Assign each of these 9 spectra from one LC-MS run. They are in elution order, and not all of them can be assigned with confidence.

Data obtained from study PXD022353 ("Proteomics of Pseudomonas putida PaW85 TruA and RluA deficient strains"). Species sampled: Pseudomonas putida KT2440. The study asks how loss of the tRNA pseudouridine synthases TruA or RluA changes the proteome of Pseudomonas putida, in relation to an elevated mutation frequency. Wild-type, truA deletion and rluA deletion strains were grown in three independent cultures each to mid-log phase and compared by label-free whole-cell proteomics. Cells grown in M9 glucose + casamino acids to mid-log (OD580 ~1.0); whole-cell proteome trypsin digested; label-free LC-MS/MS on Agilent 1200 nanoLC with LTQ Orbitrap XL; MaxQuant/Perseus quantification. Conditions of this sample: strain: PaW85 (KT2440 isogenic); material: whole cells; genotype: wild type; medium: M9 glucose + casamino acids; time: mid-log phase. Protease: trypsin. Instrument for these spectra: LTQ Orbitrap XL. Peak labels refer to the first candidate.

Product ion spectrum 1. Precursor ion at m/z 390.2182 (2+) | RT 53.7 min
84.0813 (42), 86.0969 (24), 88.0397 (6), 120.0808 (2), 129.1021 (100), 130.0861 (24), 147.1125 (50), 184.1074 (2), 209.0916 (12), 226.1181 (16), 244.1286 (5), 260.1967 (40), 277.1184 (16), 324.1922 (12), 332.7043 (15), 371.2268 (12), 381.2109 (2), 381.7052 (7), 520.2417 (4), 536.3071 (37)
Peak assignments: 147.1125 -> y1; 260.1967 -> y2; 536.3071 -> y4; 244.1286 -> b3; 520.2417 -> b5; 130.0861 -> y1-NH3; 371.2268 -> y3-H2O; 226.1181 -> b3-H2O; 129.1021 -> a2; 381.2109 -> parent-H2O 2+; 381.7052 -> parent-NH3 2+; 277.1184 -> int(FE); 84.0813 -> K-NH3 immonium; 86.0969 -> L/I immonium; 120.0808 -> F immonium
Ranked matches:
- VGSFELK - 35%
Precursor neutral mass: 778.422 Da

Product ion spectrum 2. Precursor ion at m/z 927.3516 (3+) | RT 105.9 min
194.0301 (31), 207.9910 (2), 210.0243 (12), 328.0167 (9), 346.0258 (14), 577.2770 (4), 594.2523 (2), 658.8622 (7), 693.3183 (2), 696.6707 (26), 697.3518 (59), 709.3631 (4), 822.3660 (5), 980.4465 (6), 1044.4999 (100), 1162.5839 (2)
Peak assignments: nothing assigned
Ranked matches: no confident match
Precursor neutral mass: 2779.033 Da

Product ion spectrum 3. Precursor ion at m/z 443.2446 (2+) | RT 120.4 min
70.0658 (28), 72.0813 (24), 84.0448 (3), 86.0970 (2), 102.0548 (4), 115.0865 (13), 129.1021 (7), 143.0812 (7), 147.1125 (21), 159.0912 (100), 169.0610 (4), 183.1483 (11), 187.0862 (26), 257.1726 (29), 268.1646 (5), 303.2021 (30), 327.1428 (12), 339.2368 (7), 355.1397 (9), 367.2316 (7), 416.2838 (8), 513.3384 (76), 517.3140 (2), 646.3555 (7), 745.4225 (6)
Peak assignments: 147.1125 -> y1; 303.2021 -> y3; 416.2838 -> y4; 513.3384 -> y5; 257.1726 -> y5 2+; 129.1021 -> y1-H2O; 169.0610 -> b2-H2O; 355.1397 -> b3-H2O; 102.0548 -> a1; 268.1646 -> int(PIG); 367.2316 -> int(PIGV); 70.0658 -> P immonium; 72.0813 -> V immonium; 84.0448 -> E-H2O immonium; 86.0970 -> L/I immonium; 159.0912 -> W immonium
Ranked matches:
- EGWPIGVK - 85%
Mods: none
Explained intensity: 80%
Backbone bonds with an ion: 4 of 7
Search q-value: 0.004
Precursor neutral mass: 884.475 Da

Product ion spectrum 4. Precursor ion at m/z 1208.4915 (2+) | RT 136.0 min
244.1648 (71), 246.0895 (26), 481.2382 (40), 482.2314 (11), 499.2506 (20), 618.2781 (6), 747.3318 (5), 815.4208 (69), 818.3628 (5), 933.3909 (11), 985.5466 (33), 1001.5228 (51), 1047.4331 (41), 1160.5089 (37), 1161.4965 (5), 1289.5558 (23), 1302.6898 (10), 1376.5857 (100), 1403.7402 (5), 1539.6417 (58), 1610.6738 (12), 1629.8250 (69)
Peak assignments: nothing assigned
Ranked matches: unknown
Precursor neutral mass: 2414.968 Da

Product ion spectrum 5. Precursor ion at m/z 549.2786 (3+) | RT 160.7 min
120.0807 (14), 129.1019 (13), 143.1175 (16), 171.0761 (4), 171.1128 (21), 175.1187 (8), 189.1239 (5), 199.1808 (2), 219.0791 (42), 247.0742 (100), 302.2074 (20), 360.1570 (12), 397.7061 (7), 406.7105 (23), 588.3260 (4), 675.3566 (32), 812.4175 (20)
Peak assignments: nothing assigned
Ranked matches: unknown
Precursor neutral mass: 1644.814 Da

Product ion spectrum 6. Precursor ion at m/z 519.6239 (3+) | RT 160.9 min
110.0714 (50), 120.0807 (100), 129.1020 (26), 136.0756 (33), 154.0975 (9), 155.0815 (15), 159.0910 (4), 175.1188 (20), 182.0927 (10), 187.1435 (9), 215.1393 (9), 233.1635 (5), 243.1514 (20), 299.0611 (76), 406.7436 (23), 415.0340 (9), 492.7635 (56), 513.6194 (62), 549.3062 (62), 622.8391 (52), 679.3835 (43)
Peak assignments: 175.1188 -> y1; 243.1514 -> y4 2+; 406.7436 -> y7 2+; 492.7635 -> y9 2+; 549.3062 -> y10 2+; 622.8391 -> y11 2+; 679.3835 -> y12 2+; 182.0927 -> b2-H2O; 513.6194 -> parent-H2O 3+; 155.0815 -> int(GP); 120.0807 -> F immonium
Ranked matches:
- QALFLGDIVDRGPR - 99%
Mods: none
Explained intensity: 67%
Backbone bonds with an ion: 7 of 13
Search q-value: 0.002
Precursor neutral mass: 1555.850 Da

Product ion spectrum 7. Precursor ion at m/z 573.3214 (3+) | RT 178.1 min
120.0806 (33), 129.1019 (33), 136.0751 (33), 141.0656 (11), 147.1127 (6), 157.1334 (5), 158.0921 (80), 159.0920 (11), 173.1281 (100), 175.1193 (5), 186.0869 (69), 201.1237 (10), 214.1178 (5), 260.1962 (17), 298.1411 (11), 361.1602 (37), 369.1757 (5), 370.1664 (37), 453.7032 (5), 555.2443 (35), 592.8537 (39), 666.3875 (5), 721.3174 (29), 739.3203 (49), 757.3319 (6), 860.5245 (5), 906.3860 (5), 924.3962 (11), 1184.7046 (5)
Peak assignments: 175.1193 -> y1; 860.5245 -> y7; 1184.7046 -> y10; 592.8537 -> y10 2+; 666.3875 -> y11 2+; 201.1237 -> b2; 158.0921 -> y1-NH3; 369.1757 -> b4-H2O; 173.1281 -> a2; 120.0806 -> F immonium
Ranked matches:
- TVGEFPNLTETLLKR - 85%
Mods: none
Explained intensity: 41%
Backbone bonds with an ion: 5 of 14
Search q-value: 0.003
Precursor neutral mass: 1716.942 Da

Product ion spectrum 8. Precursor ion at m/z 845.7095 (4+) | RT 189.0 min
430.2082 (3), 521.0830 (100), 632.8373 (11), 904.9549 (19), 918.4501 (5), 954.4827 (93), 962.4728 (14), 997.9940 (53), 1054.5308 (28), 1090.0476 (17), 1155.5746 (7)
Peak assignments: nothing assigned
Ranked matches: no peptide assigned
Precursor neutral mass: 3378.809 Da

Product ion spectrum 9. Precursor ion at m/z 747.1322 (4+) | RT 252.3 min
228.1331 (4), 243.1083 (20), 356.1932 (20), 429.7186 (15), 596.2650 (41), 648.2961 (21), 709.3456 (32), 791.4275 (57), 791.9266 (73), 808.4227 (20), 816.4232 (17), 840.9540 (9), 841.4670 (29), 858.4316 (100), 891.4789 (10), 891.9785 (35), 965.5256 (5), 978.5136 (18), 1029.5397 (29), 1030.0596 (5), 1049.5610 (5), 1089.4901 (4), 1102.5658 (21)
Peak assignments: nothing assigned
Ranked matches: no peptide assigned
Precursor neutral mass: 2984.500 Da